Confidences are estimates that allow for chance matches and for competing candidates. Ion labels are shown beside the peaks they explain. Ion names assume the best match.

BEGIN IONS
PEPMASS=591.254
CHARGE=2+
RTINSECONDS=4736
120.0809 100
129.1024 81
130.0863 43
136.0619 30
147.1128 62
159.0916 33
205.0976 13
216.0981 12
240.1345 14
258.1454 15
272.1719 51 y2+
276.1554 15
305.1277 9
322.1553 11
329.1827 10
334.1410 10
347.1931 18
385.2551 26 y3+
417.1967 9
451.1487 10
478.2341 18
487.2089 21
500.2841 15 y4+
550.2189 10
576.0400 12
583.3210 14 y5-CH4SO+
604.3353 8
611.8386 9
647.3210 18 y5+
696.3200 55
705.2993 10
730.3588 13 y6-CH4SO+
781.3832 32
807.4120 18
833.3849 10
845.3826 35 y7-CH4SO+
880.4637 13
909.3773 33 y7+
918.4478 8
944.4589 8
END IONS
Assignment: (+42.01)-MVDM(+15.99)M(+15.99)DLPR, probability 99%
Modifications: acetylation on the N-terminus, oxidation on M4 and oxidation on M5
Calculated mass: 1180.4927 Da
Intensity explained: 22%
Taxon: Homo sapiens
Measured neutral mass: 1180.493 Da

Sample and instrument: The sample material stems from Homo sapiens. Recorded for this sample: strain: MDA-MB-231; material: cell lysate; extract: RNA pull-down with biotinylated antisense probe, on-bead tryptic digest. Protease: trypsin. The peptide ions were fragmented by HCD; the mass spectrometer was Orbitrap Exploris 480.